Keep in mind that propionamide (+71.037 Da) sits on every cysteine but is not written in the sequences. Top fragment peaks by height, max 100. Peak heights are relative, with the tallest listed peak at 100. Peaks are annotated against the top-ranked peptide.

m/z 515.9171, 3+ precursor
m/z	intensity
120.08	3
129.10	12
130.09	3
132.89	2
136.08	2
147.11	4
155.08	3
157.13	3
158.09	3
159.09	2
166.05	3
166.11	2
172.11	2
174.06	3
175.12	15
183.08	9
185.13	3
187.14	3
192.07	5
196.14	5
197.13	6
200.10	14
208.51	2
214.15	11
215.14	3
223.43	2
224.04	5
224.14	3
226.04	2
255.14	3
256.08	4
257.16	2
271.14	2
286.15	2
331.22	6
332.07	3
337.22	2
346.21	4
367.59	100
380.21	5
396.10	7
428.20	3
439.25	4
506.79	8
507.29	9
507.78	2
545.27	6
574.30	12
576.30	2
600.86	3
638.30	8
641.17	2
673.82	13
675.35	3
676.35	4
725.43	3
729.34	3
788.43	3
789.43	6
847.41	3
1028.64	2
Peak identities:
- 158.09: y1-NH3
- 159.09: imm(W)
- 166.11: y2++
- 172.11: a2
- 175.12: y1
- 183.08: b2-NH3
- 200.10: b2
- 271.14: b3
- 331.22: y2
- 380.21: y6++
- 545.27: y9++
- 638.30: y10++
- 673.82: y11++
- 729.34: y12-NH3++
Suggested sequence: AQAWSQDIAEDRR 0.99
Mods: none | Mass error: -2.4 ppm | Cleavages seen: 6 of 12 | Protein's organism: Mus musculus
Further peaks fit a co-eluting peptide: QILTPMAQK/2 at m/z 515.29, with y1 147.11, y3 346.21, y5 574.30, y6 675.35, y7 788.43

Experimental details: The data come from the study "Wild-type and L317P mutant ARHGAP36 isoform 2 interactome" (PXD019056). The sample comes from Mus musculus. Sample conditions: strain: NIH-3T3; material: fibroblast cells; treatment: retroviral transduction of ARHGAP36-LAP; time: 24 hours after transduction; medium: DMEM with 10% calf serum; extract: LAP tandem affinity purification (anti-GFP and S-protein beads), on-bead digest. Protease: trypsin.